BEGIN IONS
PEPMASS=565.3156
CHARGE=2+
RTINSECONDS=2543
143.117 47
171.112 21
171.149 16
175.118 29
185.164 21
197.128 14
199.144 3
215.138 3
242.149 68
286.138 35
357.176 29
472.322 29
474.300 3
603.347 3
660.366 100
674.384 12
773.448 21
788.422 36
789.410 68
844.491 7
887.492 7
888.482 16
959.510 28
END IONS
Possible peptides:
1) GIDALGEVTVR (0.99)
PTMs: none
Chemical formula: C48H84N14O17
Precursor error: +2.4 ppm
Share of listed intensity explained: 64%
Bonds covered: 7 of 10
Neutral mass: 1128.617 Da
Order not shown by the fragments: G1-I2, V8-V10
Ions assigned: 660.366 is y6; 242.149 is int(ALG); 143.117 is a2; 286.138 is b3; 175.118 is y1; 357.176 is b4; 959.510 is y9; 171.112 is b2; 773.448 is y7; 844.491 is y8; 603.347 is y5; 474.300 is y4

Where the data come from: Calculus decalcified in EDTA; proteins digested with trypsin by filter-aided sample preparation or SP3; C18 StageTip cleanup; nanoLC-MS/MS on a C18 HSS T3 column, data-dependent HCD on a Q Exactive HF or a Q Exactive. Sample details: organism: Homo sapiens; material: dental calculus (ancient). Protease for the digest: trypsin. Instrument of acquisition: Q Exactive HF.